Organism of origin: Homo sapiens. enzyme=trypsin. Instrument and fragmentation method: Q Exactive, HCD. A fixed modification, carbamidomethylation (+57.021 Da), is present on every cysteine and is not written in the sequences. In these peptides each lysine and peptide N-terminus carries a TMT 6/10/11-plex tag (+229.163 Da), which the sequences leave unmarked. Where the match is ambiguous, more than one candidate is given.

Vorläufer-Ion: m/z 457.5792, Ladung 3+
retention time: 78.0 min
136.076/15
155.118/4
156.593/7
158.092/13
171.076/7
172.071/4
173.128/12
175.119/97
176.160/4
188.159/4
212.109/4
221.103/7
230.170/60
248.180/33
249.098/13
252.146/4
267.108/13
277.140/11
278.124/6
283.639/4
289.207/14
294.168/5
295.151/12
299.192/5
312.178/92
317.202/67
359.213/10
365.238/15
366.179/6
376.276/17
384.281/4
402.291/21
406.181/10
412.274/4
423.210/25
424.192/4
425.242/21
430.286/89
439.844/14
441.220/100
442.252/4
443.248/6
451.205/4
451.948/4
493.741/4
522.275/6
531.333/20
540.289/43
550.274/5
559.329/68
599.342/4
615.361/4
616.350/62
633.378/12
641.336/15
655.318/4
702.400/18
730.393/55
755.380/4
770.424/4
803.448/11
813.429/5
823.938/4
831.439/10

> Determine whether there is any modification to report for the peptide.
None.

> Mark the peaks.
175.119: y1 +R, 312.178: y2 +H, 156.593: y2(2+), 441.220: y3 +E, 540.289: y4 +V, 641.336: y5 +T, 755.380: y6 +N, 317.202: b1 +S, 430.286: b2 +L, 559.329: b3 +E, 616.350: b4 +G, 730.393: b5 +N, 831.439: b6 +T, 158.092: y1-NH3, 294.168: y2-H2O, 295.151: y2-NH3, 423.210: y3-H2O, 424.192: y3-NH3, 212.109: y3-H2O(2+), 522.275: y4-H2O, 412.274: b2-H2O, 813.429: b6-H2O, 289.207: a1, 402.291: a2, 531.333: a3, 702.400: a5, 803.448: a6, 172.071: internal GN, 249.098: internal EH-H2O, 267.108: internal EH, 366.179: internal VEH, 230.170: tag ion

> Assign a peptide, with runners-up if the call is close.
SLEGNTVEHR - 99%